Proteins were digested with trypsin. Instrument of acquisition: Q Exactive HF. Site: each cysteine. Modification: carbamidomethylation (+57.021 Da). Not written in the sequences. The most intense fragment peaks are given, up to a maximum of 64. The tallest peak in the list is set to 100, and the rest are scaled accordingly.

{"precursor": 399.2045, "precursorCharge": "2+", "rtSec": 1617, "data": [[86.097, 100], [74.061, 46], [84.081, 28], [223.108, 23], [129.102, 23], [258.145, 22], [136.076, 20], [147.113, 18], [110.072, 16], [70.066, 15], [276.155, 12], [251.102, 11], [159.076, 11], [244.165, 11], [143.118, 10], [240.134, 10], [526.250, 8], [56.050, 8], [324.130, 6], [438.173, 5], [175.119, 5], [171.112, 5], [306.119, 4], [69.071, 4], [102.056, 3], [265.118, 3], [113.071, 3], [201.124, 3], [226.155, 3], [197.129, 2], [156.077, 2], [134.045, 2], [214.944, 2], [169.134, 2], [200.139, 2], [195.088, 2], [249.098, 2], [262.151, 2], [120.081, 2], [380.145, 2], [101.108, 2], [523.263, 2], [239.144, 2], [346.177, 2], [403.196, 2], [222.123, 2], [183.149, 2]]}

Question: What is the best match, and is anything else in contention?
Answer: TGISYEK
ID confidence: 0.95

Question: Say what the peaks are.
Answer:
* 86.097 = imm(L/I)
* 74.061 = a1
* 84.081 = imm(K-NH3)
* 223.108 = int. SY-CO
* 129.102 = y1-H2O
* 258.145 = y2-H2O
* 136.076 = imm(Y)
* 147.113 = y1
* 276.155 = y2
* 251.102 = int. SY
* 159.076 = b2
* 244.165 = a3
* 143.118 = int. GI-CO
* 526.250 = y4
* 171.112 = int. GI
* 102.056 = imm(E)
* 201.124 = int. IS
* 380.145 = int. SYE
* 101.108 = imm(K)

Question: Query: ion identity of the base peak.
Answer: The peak at m/z 86.097 is assigned to imm(L/I), which represents the immonium ion of leucine or isoleucine.

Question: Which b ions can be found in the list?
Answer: b2.

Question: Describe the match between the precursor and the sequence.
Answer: Calculation gives m/z 399.2056, hence an error of -2.8 ppm.